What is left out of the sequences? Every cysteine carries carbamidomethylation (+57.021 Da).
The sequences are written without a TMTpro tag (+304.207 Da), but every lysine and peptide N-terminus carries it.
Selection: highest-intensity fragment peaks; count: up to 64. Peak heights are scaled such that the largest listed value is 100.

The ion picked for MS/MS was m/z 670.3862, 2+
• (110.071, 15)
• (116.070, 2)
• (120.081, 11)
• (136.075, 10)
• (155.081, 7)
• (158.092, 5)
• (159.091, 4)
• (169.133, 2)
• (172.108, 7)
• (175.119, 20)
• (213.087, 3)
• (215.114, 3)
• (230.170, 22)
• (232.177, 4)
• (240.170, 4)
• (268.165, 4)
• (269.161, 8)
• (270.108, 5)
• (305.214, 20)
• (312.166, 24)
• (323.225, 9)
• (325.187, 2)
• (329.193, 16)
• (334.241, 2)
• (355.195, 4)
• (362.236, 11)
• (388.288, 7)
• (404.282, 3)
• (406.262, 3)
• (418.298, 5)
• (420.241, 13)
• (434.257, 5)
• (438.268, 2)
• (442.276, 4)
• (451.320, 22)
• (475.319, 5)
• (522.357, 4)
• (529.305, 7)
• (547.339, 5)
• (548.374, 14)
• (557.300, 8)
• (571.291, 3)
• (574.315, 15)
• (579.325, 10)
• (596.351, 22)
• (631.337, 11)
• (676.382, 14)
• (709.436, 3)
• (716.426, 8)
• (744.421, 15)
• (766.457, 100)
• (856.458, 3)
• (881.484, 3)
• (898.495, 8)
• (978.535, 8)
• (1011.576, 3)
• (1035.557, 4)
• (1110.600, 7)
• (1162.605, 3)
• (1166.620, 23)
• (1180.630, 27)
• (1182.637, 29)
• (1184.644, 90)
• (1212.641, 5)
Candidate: GPN(deam)GLPGLPGR
Conf.: confident, 99%
Chemical formula: C53[13C]7H99N15[15N]2O17; Share of listed intensity explained: 43%; Backbone bonds with an ion: 8 of 10; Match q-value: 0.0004; From protein: Collagen, type IX, alpha 3 (Col9a3, A2ACT7); Protein positions: 327-337; Residues the ladder does not order: P6-G7, P9-G10
Ion assignments:
158.092 → y1-NH3
175.119 → y1
215.114 → y2-NH3
268.165 → internal-GLP
270.108 → internal-PN(deam)G
305.214 → intact tag
312.166 → y3-NH3
325.187 → internal-GLPG
329.193 → y3
334.241 → a1
362.236 → b1
442.276 → y4
574.315 → b3
579.325 → y6-NH3
596.351 → y6
631.337 → b4
709.436 → y7
716.426 → a5
744.421 → b5
766.457 → y8
881.484 → y9
898.495 → b7
978.535 → y10
1011.576 → b8

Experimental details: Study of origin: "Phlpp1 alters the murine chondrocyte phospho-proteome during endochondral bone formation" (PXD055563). Sample organism: Mus musculus. Sample conditions: material: chondrocytes; extract: total protein (unenriched); fraction: 03. Digestion enzyme: trypsin. Recorded on Orbitrap Fusion Lumos.